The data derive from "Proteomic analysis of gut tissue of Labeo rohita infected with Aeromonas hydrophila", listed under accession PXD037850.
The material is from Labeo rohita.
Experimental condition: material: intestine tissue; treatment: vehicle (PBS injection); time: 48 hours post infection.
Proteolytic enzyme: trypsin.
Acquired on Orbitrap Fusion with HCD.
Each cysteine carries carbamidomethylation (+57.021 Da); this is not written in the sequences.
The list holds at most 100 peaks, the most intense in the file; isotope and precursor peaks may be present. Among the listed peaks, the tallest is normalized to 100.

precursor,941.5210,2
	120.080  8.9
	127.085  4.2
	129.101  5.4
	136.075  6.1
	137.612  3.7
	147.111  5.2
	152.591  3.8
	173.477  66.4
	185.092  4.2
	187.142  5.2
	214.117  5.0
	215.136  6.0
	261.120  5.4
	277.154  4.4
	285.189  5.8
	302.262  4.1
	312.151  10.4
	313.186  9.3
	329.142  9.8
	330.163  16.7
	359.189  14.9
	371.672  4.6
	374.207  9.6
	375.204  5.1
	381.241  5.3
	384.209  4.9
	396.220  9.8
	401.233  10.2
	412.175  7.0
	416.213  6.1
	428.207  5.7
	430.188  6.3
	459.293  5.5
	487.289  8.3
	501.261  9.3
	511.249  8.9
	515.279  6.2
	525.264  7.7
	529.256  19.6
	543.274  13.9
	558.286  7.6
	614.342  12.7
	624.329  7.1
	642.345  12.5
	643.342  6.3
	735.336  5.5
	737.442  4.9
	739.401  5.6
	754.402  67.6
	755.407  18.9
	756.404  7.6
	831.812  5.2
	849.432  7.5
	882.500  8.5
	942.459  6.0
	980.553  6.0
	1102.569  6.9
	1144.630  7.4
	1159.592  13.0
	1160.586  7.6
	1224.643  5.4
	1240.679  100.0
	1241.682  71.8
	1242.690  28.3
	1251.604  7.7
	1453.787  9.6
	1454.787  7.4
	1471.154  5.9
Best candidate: ITDVGGVPYLIPVAQPDK
P(correct): 99%
Mods: none; Elemental formula: C87H140N20O26; Observed mass: 1881.027 Da; Stretches of unproven order: I1-T2, P12-V13, A14-Q15, P16-D17
Peak annotations: y1-H2O (129.10); Imm-Y (136.08); y1 (147.11); a2 (187.14); int(VGG) (214.12); b2 (215.14); int(PY) (261.12); int(YL) (277.15); b3-H2O (312.15); int(VGGV) (313.19); int(DVGG) (329.14); b3 (330.16); y3 (359.19); int(PYL) (374.21); int(PVAQ) (396.22); int(AQPD) (412.18); int(PYLI) (487.29); a6 (515.28); b6-H2O (525.26); b6 (543.27); y5 (558.29); a7 (614.34); b7-H2O (624.33); b7 (642.35); b7 13C (643.34); b8 (739.40); y7 (754.40); y7 13C (755.41); y7 13C2 (756.40); y9 (980.55); y11 (1240.68); y11 13C (1241.68); y11 13C2 (1242.69); y14 (1453.79); y14 13C (1454.79)